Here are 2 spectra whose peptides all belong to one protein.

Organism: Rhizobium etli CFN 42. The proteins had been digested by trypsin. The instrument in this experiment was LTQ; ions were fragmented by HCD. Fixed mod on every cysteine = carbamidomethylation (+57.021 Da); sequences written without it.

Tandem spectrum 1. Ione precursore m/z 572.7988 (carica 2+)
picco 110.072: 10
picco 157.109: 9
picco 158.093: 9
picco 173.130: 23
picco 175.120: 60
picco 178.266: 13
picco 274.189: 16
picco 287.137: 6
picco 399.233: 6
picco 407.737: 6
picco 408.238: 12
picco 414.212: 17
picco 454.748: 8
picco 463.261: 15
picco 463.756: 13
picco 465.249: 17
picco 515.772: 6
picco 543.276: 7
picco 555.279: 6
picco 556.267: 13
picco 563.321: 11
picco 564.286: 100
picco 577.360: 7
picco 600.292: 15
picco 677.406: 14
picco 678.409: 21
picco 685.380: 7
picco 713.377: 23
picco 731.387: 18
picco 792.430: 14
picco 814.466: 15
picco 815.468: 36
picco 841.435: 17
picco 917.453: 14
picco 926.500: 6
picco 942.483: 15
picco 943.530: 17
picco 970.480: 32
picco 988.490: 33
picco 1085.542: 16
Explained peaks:
ion	m/z
y1 +R	175.120
y5	731.387
y7 +GE	917.453
y8 +A	988.490
b4	414.212
b5 +W	600.292
b6 +L	713.377
b7 +Q	841.435
b8 +E	970.480
y1-H2O	157.109
y1-NH3	158.093
y2-NH3	287.137
a6	685.380
a8	942.483
parent-NH3++	564.286
Potential peptides:
- RAGEWLQER 0.99

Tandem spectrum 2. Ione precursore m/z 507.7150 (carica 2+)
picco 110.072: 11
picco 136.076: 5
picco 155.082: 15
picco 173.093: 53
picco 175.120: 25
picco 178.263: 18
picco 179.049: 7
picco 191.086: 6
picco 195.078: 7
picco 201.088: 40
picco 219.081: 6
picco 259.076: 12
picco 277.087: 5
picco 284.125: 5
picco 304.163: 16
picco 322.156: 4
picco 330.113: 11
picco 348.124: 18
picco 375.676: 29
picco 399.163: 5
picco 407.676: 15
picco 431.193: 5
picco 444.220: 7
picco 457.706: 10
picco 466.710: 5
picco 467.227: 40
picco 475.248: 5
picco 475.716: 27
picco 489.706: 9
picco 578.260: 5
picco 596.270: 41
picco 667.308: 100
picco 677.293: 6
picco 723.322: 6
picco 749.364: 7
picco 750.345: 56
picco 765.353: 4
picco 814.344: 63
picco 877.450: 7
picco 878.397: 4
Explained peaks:
ion	m/z
y1 +R	175.120
y2 +E	304.163
y3 +Y	467.227
y4 +E	596.270
y5 +A	667.308
y6 +M[Oxidation]	814.344
y6++	407.676
b2 +AE	201.088
b3 +M[Oxidation]	348.124
y4-H2O	578.260
y6-CH4SO	750.345
y6-CH4SO++	375.676
y6-NH3++	399.163
b3-CH4SO	284.125
b3-H2O	330.113
a2	173.093
parent-CH4SO++	475.716
int(M[Oxidation]A-CO)	191.086
int(M[Oxidation]A)	219.081
int(EM[Oxidation]-H2O)	259.076
int(EM[Oxidation])	277.087
immonium Y	136.076
Potential peptides:
- AEM[Oxidation]AEYER 0.99

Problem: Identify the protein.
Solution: non-specific protein-tyrosine kinase (pssP, Q2K589).

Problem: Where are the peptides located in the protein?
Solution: RAGEWLQER (218-226), AEMAEYER (343-350).

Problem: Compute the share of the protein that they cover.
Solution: The covered part amounts to 17 of 758 residues (2%).